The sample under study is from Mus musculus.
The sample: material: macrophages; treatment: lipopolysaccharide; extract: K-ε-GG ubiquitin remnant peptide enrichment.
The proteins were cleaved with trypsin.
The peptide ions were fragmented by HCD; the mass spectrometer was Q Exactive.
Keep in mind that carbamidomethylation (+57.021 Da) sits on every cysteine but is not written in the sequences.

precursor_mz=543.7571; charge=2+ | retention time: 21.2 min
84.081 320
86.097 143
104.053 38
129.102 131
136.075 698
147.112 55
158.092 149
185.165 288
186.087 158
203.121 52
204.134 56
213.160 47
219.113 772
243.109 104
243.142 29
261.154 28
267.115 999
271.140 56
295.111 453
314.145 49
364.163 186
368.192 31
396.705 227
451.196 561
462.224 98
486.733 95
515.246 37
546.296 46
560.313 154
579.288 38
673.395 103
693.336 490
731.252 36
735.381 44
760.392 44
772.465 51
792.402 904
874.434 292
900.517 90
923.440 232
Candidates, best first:
1) YMVK[GG]SCGK (confidence 99%)
Elemental formula: C45H75N13O14S2; Theoretical neutral mass: 1085.4998 Da; Precursor mass error: -0.1 ppm; Intensity explained: 65%; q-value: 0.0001; Residues the ladder does not order: none
Assignments: 147.112 [y1] | 204.134 [y2] | 364.163 [y3] | 451.196 [y4] | 693.336 [y5] | 792.402 [y6] | 396.705 [y6(2+)] | 923.440 [y7] | 462.224 [y7(2+)] | 295.111 [b2] | 129.102 [y1-H2O] | 267.115 [a2] | 84.081 [K-NH3 immonium] | 104.053 [M immonium] | 136.075 [Y immonium]